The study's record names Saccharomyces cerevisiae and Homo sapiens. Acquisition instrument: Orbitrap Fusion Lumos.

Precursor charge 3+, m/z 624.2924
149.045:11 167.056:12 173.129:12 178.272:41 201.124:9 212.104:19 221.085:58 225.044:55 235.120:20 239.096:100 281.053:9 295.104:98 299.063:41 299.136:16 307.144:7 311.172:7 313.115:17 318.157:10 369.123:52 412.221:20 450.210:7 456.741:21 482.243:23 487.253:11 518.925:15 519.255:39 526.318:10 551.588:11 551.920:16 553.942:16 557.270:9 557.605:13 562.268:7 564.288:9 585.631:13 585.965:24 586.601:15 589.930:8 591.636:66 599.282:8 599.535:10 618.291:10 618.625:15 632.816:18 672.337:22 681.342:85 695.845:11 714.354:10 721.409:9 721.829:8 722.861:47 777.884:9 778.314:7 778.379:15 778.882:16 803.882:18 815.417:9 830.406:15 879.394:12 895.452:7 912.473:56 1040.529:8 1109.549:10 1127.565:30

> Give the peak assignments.
307.144 -> y2 | 562.268 -> y5 | 815.417 -> y7 | 912.473 -> y8 | 456.741 -> y8++ | 1040.529 -> y9 | 1127.565 -> y10 | 564.288 -> y10++ | 632.816 -> y11++ | 681.342 -> y12++ | 879.394 -> y15++ | 586.601 -> y15+++ | 201.124 -> b2 | 895.452 -> y8-NH3 | 1109.549 -> y10-H2O | 672.337 -> y12-H2O++ | 722.861 -> y13-H3PO4++ | 830.406 -> y15-H3PO4++ | 311.172 -> b3-H2O | 412.221 -> b4-H3PO4 | 173.129 -> a2 | 591.636 -> parent-H3PO4+++ | 618.291 -> parent-H2O+++ | 618.625 -> parent-NH3+++ | 450.210 -> int(PHSQ)

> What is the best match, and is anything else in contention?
{"LSQT[+79.9663]PHSQPPRPGTC[+57.0215]K": "98%"}